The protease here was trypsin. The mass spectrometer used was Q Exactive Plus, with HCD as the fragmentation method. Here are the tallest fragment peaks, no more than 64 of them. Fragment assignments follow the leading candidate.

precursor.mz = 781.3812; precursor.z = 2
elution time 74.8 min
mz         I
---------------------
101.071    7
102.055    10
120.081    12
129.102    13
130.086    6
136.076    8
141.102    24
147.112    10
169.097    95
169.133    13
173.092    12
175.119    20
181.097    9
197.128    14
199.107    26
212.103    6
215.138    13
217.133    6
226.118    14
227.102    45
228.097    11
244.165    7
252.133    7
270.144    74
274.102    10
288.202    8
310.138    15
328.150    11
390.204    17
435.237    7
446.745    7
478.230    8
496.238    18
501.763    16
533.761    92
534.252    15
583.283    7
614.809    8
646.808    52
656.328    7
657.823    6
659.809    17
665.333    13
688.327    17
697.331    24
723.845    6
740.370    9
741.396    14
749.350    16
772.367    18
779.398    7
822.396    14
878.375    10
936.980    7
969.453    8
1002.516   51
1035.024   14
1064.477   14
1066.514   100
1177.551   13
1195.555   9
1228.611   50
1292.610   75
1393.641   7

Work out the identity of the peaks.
{"y1": 175.119, "y2": 288.202, "y3": 435.237, "y6": 822.396, "y7": 969.453, "y8": 1066.514, "y8++": 533.761, "y9": 1195.555, "y10": 1292.610, "y10++": 646.808, "y11++": 697.331, "b2": 169.097, "b3": 270.144, "b5": 496.238, "y8-CH4SO": 1002.516, "y8-CH4SO++": 501.763, "y9-H2O": 1177.551, "y10-CH4SO": 1228.611, "y10-CH4SO++": 614.809, "y11-CH4SO++": 665.333, "y11-H2O++": 688.327, "y12-H2O++": 723.845, "b3-H2O": 252.133, "b5-H2O": 478.230, "a2": 141.102, "precursor-H2O++": 772.367, "int AT": 173.092, "int TP-H2O": 181.097, "int TP": 199.107, "int PE": 227.102, "int TPE-H2O": 310.138, "int TPE": 328.150, "imm(Q)": 101.071, "imm(E)": 102.055, "imm(F)": 120.081}

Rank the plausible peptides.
{"PATPEPFC[Carbamidomethyl]QVM[Oxidation]LR": 0.99}

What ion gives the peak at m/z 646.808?
For m/z 646.808, the assignment is y10++: the last 10 residues (PEPFCQVMLR), charge 2+.

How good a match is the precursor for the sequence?
The mass error is +3.2 ppm, as the calculated m/z is 781.3787.

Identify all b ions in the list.
b2, b3 and b5.